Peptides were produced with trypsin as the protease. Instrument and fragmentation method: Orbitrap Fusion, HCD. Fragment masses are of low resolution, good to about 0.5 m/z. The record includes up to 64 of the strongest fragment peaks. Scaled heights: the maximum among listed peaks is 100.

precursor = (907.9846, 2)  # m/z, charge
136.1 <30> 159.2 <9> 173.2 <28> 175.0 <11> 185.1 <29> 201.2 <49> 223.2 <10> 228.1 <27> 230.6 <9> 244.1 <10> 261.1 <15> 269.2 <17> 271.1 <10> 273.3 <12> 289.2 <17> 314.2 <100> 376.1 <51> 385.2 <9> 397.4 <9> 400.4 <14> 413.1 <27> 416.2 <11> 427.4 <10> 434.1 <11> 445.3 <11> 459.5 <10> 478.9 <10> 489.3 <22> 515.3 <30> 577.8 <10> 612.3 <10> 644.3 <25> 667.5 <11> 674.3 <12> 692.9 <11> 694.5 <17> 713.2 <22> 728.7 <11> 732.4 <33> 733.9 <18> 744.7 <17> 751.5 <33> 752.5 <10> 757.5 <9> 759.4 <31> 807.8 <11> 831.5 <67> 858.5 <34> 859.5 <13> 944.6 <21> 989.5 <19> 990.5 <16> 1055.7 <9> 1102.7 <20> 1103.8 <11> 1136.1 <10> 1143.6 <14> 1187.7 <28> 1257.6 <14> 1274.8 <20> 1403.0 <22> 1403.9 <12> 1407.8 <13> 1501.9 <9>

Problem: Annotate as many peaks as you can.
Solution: 173.2 is a2, 201.2 is b2, 271.1 is y2-18, 289.2 is y2, 314.2 is b3, 376.1 is y3, 489.3 is y4, 732.4 is y6, 751.5 is y13^2+, 831.5 is y7, 944.6 is y8, 1055.7 is y9-17 or a10, 1187.7 is y10, 1274.8 is y11, 1501.9 is y13

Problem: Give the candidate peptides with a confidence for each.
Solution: SLLVQSDQIVDQISNR
Confidence: 99%
Runners-up: none

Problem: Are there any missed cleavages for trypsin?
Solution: It has none.

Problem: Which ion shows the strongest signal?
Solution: The identity of the m/z 314.2 peak is b3: the first 3 residues (SLL), charge 1+.